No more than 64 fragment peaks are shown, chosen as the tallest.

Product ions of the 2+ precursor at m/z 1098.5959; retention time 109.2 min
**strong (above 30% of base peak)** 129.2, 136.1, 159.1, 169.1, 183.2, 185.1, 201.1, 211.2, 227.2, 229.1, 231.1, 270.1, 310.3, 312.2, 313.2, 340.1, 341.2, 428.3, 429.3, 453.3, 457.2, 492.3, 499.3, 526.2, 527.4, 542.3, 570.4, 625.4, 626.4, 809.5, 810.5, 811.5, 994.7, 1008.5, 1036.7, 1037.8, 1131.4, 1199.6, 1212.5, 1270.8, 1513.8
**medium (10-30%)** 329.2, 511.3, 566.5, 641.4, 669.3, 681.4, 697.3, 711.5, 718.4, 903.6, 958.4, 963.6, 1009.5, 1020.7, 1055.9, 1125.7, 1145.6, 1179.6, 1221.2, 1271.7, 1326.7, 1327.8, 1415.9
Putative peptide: AAVSAGIIGWAYGGIPAFIYAK (90%)
Mods: none | Elemental formula: C107H158N24O26 | Calculated monoisotopic mass: 2195.1779 Da | Share of listed intensity explained: 27% | Cleavages seen: 9 of 21 | Organism: Mus musculus | Residues whose order the peaks leave open: A1-S4, A5-G6, G9-W10, G13-I15, P16-A17, F18-K22
Peak identities:
y1-H2O 129.2
imm. Y 136.1
imm. W 159.1
b4 329.2
b6 457.2
b7 570.4
y5 641.4
y7 809.5
y7 isotope 810.5
y10 1036.7
y11 1199.6
y12 1270.8
y12 isotope 1271.7
y14 1513.8

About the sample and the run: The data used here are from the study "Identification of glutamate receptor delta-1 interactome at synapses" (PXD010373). The sample analysed here came from Mus musculus. Peptides were generated by digestion with trypsin. Spectra were acquired by HCD fragmentation; the instrument was Orbitrap Fusion Lumos. Low-resolution MS/MS; allow 0.5 m/z on fragment masses.